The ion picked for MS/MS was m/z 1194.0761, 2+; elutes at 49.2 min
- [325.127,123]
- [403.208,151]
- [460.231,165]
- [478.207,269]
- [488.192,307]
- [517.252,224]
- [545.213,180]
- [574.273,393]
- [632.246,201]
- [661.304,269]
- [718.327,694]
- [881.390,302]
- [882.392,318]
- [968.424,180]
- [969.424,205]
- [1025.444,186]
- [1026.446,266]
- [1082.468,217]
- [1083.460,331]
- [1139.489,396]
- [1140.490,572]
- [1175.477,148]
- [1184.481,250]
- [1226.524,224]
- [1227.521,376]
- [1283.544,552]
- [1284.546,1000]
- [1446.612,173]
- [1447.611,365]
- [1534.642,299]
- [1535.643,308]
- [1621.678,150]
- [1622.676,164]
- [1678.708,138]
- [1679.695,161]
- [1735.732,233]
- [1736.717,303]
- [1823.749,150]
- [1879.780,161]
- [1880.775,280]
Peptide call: MSYYSHLSGGLGC[Carbamidomethyl]GLAVAVTMGR (90%)
Modifications: carbamidomethylation on C13; Precursor error: +6.1 ppm; Protein: Putative keratin-associated protein 20-4 (KRTAP20-4, Q3LI62); Species: Homo sapiens; Measured neutral mass: 2386.138 Da; Residues the ladder does not order: M1-Y4, H6-L7, L11-R23
Fragment matches:
- [325.127,123] = none
- [403.208,151] = none
- [460.231,165] = none
- [478.207,269] = none
- [488.192,307] = none
- [517.252,224] = none
- [545.213,180] = b4
- [574.273,393] = none
- [632.246,201] = b5
- [661.304,269] = none
- [718.327,694] = none
- [881.390,302] = none
- [882.392,318] = b7
- [968.424,180] = none
- [969.424,205] = b8
- [1025.444,186] = none
- [1026.446,266] = b9
- [1082.468,217] = none
- [1083.460,331] = b10
- [1139.489,396] = none
- [1140.490,572] = none
- [1175.477,148] = none
- [1184.481,250] = none
- [1226.524,224] = none
- [1227.521,376] = none
- [1283.544,552] = none
- [1284.546,1000] = none
- [1446.612,173] = none
- [1447.611,365] = none
- [1534.642,299] = none
- [1535.643,308] = none
- [1621.678,150] = none
- [1622.676,164] = none
- [1678.708,138] = none
- [1679.695,161] = none
- [1735.732,233] = none
- [1736.717,303] = none
- [1823.749,150] = none
- [1879.780,161] = none
- [1880.775,280] = none
Likely also present: GGGGGGYGSGGSSYGSGGGSYGSGGGGGGGR (2+), giving y5 at 403.208, y6 at 460.231, y7 at 517.252, y8 at 574.273, y9 at 661.304, y10 at 718.327, y11 at 881.390, y12 at 968.424, y14 at 1082.468, y15 at 1139.489, y16 at 1226.524, y17 at 1283.544, y18 at 1446.612

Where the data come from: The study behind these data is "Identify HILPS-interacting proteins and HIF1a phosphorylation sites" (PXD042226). Organism of origin: Homo sapiens. Conditions of this sample: material: RNA pull-down eluate; treatment: bait: biotinylated antisense HILPS RNA (control). The proteins underwent trypsin digestion. The instrument in this experiment was Q Exactive; ions were fragmented by HCD.